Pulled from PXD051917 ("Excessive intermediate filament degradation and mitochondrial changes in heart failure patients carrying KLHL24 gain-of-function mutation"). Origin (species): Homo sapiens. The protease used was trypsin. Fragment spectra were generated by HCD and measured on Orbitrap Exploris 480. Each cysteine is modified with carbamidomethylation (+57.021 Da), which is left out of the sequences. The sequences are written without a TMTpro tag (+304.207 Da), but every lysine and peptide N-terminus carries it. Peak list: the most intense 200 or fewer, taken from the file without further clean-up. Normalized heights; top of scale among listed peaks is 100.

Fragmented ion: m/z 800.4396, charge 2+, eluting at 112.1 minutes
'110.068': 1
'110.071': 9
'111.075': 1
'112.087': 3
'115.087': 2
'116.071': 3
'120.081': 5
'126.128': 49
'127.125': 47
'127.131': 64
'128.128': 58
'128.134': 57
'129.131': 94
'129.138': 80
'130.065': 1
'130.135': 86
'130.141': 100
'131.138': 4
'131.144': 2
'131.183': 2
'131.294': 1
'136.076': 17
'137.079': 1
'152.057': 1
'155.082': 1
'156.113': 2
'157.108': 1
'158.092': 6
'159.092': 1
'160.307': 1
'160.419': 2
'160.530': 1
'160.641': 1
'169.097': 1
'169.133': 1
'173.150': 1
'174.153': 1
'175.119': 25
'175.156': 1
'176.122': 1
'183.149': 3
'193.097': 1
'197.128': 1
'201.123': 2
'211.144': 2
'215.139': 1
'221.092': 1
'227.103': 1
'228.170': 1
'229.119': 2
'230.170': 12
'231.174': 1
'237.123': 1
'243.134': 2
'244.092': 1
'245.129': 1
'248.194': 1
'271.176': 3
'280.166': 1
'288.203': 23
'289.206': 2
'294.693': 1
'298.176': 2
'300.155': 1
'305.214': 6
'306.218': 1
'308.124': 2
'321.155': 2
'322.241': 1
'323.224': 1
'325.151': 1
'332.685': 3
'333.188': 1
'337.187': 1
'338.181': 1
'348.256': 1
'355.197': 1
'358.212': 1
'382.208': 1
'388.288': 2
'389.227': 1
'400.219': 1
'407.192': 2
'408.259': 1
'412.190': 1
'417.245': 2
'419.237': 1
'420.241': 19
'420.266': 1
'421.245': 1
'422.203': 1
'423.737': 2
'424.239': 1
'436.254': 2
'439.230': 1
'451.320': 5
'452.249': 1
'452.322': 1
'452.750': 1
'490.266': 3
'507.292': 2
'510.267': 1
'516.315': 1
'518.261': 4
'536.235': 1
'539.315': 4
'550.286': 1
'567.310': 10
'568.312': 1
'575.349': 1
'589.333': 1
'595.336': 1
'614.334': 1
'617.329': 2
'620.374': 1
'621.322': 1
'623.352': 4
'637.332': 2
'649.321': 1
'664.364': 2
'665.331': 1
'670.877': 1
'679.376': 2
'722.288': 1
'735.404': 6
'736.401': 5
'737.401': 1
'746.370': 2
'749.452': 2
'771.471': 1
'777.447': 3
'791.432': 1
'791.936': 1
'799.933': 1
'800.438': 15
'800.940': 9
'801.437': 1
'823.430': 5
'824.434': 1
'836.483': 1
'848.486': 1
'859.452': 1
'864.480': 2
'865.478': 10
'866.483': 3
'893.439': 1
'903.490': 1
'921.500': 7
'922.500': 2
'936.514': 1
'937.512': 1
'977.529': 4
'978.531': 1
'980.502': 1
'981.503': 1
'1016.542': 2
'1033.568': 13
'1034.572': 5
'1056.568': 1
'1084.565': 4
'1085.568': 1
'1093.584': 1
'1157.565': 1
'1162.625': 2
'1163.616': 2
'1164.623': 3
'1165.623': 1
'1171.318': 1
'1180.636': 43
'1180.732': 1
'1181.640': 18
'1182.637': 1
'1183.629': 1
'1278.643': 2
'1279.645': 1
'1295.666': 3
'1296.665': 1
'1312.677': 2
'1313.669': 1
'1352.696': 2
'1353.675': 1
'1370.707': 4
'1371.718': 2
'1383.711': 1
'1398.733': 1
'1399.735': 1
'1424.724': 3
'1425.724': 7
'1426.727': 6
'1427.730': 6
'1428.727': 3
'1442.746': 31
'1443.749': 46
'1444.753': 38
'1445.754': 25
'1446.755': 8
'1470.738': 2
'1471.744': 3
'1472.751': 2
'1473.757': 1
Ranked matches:
* DFPLSGYVELR [0.99]
Modifications: only the fixed ones | Calculated monoisotopic mass: 1598.8629 Da | Mass error: +1.1 ppm | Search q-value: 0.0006 | Protein match: NADH dehydrogenase [ubiquinone] iron-sulfur protein 3, mitochondrial (NDUFS3, O75489) | Protein positions: 201-211 | Organism: Homo sapiens | Observed mass: 1598.865 Da | Order not fixed by the main ion series: none
Assignments: 175.119 = y1 +R; 288.203 = y2 +L; 417.245 = y3 +E; 516.315 = y4 +V; 679.376 = y5 +Y; 823.430 = y7 +SG; 936.514 = y8 +L; 1033.568 = y9 +P; 1180.636 = y10 +F; 420.241 = b1 +D; 567.310 = b2 +F; 664.364 = b3 +P; 777.447 = b4 +L; 864.480 = b5 +S; 921.500 = b6 +G; 1084.565 = b7 +Y; 1183.629 = b8 +V; 1312.677 = b9 +E; 157.108 = y1-H2O; 158.092 = y1-NH3; 271.176 = y2-NH3; 400.219 = y3-NH3; 1016.542 = y9-NH3; 1162.625 = y10-H2O; 903.490 = b6-H2O; 539.315 = a2; 749.452 = a4; 836.483 = a5; 1056.568 = a7; 791.432 = precursor-H2O^2; 800.438 = precursor^2; 183.149 = internal-PL-CO; 193.097 = internal-GY-CO; 201.123 = internal-LS; 211.144 = internal-PL; 215.139 = internal-EL-CO; 221.092 = internal-GY; 229.119 = internal-VE; 243.134 = internal-EL; 245.129 = internal-FP; 280.166 = internal-PLS-H2O; 298.176 = internal-PLS; 308.124 = internal-SGY; 355.197 = internal-PLSG; 358.212 = internal-FPL; 407.192 = internal-SGYV; 518.261 = internal-PLSGY; 617.329 = internal-PLSGYV; 112.087 = immonium R-NH3; 120.081 = immonium F; 136.076 = immonium Y; 305.214 = whole tag; 126.128 = tag reporter; 127.125 = tag reporter; 127.131 = tag reporter; 128.128 = tag reporter; 128.134 = tag reporter; 129.131 = tag reporter; 129.138 = tag reporter; 130.135 = tag reporter; 130.141 = tag reporter; 131.138 = tag reporter; 131.144 = tag reporter; 137.079 = immonium Y M+1; 176.122 = y1 M+1; 289.206 = y2 M+1; 306.218 = whole tag M+1; 421.245 = b1 M+1; 568.312 = b2 M+1; 791.936 = precursor-H2O^2 M+1; 800.940 = precursor^2 M+1; 801.437 = precursor^2 M+2; 824.434 = y7 M+1; 922.500 = b6 M+1; 937.512 = y8 M+1; 1034.572 = y9 M+1; 1085.568 = b7 M+1; 1181.640 = y10 M+1; 1182.637 = y10 M+2